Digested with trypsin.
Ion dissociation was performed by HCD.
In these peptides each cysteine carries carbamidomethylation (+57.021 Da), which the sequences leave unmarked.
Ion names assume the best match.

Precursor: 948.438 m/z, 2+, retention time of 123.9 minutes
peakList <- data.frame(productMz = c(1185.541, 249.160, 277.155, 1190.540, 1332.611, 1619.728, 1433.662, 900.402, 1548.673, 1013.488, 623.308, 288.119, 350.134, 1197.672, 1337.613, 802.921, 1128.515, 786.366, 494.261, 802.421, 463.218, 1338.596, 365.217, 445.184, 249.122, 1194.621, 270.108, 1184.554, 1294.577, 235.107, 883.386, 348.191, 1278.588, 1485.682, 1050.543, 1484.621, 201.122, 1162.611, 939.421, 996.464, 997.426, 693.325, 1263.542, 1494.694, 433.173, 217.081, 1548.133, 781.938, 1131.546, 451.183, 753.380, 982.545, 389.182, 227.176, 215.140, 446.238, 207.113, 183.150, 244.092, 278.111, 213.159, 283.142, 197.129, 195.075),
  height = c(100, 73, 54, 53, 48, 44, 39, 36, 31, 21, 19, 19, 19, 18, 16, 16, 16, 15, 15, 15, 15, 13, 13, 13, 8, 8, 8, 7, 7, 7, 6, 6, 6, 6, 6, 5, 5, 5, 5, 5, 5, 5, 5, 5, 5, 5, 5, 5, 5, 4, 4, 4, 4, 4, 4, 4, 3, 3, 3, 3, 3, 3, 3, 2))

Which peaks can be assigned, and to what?
mz,ion
1185.541,y_10
249.160,a_2
277.155,b_2
1332.611,y_11
1619.728,y_14
1433.662,y_12
900.402,y_7
1548.673,y_13
1013.488,y_8
623.308,y_5
288.119,int(ADT)
350.134,int(YAD)
1128.515,y_9
786.366,y_6
494.261,y_4
463.218,b_4
365.217,y_3
249.122,int(TF)
270.108,int(ADT-18)
235.107,int(YA)
883.386,b_8
348.191,b_3
201.122,y_2-17
939.421,precursor-18^2
996.464,b_9
693.325,b_6-18
217.081,int(DT)
451.183,int(YADT)
207.113,int(YA-28)
278.111,int(NY)

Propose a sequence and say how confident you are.
IYADTFGDINYQ[Deamidated]EFAK (99%)

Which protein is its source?
116 kDa U5 small nuclear ribonucleoprotein component (EFTUD2, Q15029), residues 326 to 341.

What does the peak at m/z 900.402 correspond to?
m/z 900.402 is labelled y_7, which refers to the last 7 residues (NYQEFAK), charge 1+.

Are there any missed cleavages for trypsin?
No.